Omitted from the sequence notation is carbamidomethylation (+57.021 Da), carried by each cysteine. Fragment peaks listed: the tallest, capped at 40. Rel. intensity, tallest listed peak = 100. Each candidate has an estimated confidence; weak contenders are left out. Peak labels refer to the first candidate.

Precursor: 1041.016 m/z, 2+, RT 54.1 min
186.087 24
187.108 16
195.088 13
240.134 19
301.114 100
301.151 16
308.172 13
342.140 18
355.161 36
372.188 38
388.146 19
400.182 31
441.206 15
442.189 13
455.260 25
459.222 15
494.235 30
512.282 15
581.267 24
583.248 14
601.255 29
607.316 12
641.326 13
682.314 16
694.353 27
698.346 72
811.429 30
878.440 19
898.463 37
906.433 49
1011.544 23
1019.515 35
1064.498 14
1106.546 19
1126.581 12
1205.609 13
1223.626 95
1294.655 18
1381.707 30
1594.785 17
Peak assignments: 455.260: y4; 512.282: y5; 641.326: y6; 698.346: y7; 811.429: y8; 898.463: y9; 1011.544: y10; 1126.581: y11; 1223.626: y12; 1294.655: y13; 1381.707: y14; 186.087: b3; 301.114: b4; 400.182: b5; 601.255: b8; 187.108: y2-H2O; 1205.609: y12-H2O; 583.248: b8-H2O; 682.314: b9-H2O; 372.188: a5; 195.088: internal GH; 301.151: internal VSGG; 308.172: internal GHL
Peptide call: GGADVSGGVSAPDISLGEGHLSV
Chance of being right: 99%
Also possible: nothing close
Modified residues: none
Elemental formula: C87H141N25O34
Calculated mass: 2080.0073 Da
Explained intensity: 64%
Cleavages seen: 15 of 22
Organism: Homo sapiens
Residues the ladder does not order: G1-A3, S6-G8, H20-V23

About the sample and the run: The sample was taken from Homo sapiens. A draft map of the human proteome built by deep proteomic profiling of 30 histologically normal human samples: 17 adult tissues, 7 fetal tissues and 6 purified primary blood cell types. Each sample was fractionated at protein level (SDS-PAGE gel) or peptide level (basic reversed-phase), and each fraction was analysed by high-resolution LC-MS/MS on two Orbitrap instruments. Recorded for this sample: clinical group: histologically normal; time: adult; material: lung; extract: basic reversed-phase peptide fractionation; method: basic reversed-phase fractionation, LTQ Orbitrap Velos; fraction: 06. Ions fragmented via HCD.